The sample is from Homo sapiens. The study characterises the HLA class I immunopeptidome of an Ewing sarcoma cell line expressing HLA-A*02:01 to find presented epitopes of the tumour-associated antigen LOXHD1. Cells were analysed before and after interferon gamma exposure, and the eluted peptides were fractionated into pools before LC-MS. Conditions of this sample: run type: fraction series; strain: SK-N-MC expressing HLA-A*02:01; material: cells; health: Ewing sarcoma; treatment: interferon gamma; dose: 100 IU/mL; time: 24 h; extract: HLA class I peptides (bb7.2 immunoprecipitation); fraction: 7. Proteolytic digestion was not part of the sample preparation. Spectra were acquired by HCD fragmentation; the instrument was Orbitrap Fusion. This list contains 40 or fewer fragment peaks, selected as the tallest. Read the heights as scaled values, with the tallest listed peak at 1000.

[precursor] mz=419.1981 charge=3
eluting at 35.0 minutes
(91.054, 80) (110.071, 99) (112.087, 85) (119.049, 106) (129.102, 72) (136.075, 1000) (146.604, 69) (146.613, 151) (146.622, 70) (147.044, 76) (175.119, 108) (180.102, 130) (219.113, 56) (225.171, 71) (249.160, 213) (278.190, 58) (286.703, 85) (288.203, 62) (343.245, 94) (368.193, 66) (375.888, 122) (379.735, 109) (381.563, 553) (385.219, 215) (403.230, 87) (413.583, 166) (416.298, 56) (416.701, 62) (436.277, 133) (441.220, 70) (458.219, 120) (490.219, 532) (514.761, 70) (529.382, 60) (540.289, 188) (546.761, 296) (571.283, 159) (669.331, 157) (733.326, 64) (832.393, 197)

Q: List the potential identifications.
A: YLM[+15.9949]YEHERV
Estimated probability: 99%

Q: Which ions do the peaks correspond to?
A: 110.071: Imm-H | 112.087: Imm-R-NH3 | 136.075: Imm-Y | 249.160: a2 | 385.219: y3-H2O | 403.230: y3 | 416.701: y6++ | 458.219: y7-CH4SO++ | 490.219: y7++ | 514.761: y8-CH4SO++ | 540.289: y4 | 546.761: y8++ | 669.331: y5 | 832.393: y6

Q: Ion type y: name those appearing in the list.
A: y3, y4, y5, y6, y7 and y8.

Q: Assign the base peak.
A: That's Imm-Y at m/z 136.075, in other words the immonium ion of tyrosine.

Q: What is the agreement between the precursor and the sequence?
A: The mass error is +1.7 ppm, as the calculated m/z is 419.1974.

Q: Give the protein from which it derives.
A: 1-phosphatidylinositol 3-phosphate 5-kinase (PIKFYVE, Q9Y2I7), residues 1650 to 1658.